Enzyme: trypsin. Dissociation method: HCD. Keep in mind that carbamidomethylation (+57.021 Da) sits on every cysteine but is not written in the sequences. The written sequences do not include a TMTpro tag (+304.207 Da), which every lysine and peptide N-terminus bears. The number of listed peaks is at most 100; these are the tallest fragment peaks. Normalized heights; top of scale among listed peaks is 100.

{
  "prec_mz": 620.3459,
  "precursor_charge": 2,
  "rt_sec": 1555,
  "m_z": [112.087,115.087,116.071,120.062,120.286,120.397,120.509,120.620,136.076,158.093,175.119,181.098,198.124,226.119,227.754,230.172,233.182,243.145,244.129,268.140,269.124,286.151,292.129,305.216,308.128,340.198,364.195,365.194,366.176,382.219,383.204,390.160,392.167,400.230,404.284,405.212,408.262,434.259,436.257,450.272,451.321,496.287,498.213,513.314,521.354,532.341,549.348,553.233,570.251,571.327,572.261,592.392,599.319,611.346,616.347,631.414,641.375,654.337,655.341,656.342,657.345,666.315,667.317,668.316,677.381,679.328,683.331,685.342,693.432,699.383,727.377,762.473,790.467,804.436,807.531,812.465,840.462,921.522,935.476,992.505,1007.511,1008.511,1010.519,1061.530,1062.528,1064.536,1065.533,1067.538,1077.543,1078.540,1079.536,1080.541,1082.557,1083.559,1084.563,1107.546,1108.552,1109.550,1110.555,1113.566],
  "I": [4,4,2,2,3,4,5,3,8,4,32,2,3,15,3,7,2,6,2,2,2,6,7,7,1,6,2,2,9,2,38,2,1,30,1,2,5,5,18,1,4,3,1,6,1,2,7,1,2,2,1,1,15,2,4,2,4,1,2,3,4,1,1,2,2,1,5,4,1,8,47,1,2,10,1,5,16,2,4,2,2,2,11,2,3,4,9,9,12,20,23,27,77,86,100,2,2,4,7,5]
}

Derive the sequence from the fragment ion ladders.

The precursor is at m/z 620.3459, its charge is 2+, and its neutral mass is 1238.677 Da.

Start at 19.018 (water plus a proton) and follow the y series from the C-terminus:
y1 175.119: +156.101 = R
y3 400.230: +225.111 = a gap (could be P + Q, in either order)
y4 513.314: +113.084 = L/I
y5 641.375: +128.061 = Q
y6 804.436: +163.061 = Y
The whole peptide (MH+) lies 435.25 above the last y ion, matching M with the terminal +304.21

b series (read from the N-terminus; start 1.007, a proton):
b1 436.257: +435.250 = M with the terminal +304.21
b2 599.319: +163.062 = Y
b3 727.377: +128.058 = Q
b4 840.462: +113.085 = L/I
From the last b ion to the whole peptide (MH+ - H2O): 381.21 = an open gap

These singly charged ions give only part of the sequence: MYQL<gap 225.111>R. Leu and Ile weigh the same, so both are written L.

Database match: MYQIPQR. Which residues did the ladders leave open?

PQ accounts for the 225.111 gap (calc. 225.111).
Total: 1238.677 Da calculated, 1238.677 Da from the precursor.

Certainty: near certain, 98%
Annotated peaks: Imm-R-17 (112.087), Imm-Y (136.076), y1-17 (158.093), y1 (175.119), y2-17 (286.151), tag ion (305.216), y3-18 (382.219), y3-17 (383.204), y3 (400.230), YQI internal (405.212), a1 (408.262), b1 (436.257), y4-17 (496.287), y4 (513.314), a2 (571.327), b2 (599.319), parent-18^2 (611.346), y5 (641.375), a3 (699.383), b3 (727.377), y6 (804.436), a4 (812.465), b4 (840.462)